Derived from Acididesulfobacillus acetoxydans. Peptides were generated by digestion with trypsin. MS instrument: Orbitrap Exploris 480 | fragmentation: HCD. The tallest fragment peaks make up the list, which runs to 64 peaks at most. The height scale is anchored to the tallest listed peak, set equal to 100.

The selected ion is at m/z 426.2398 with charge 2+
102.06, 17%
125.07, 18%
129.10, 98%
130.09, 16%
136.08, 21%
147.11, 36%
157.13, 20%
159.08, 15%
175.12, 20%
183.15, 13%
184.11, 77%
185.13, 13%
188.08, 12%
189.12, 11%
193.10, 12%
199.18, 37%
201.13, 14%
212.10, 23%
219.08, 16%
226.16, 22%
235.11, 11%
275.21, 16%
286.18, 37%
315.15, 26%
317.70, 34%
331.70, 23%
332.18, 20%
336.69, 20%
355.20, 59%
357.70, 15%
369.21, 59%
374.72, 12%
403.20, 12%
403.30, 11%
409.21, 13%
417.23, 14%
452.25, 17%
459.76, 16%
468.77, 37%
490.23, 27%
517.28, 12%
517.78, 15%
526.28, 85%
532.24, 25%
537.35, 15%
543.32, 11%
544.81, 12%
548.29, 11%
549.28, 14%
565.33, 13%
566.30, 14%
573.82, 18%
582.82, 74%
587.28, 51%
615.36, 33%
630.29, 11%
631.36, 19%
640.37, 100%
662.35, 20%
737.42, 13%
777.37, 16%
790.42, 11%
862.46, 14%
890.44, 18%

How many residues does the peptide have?
Residues: 8.

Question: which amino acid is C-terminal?
G, glycine.

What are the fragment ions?
- 189.12: y2
- 286.18: y3
- 543.32: y5
- 640.37: y6
- 737.42: y7
- 369.21: y7++
- 212.10: b2
- 566.30: b5
- 332.18: b6++
- 526.28: y5-NH3
- 548.29: b5-H2O
- 549.28: b5-NH3
- 184.11: a2
- 417.23: prec-H2O++
- 355.20: internal PKE
- 452.25: internal PPKE
- 102.06: Imm-E

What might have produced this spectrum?
1. NPPKEPLG, probability 98%

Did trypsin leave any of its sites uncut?
1, namely after K4.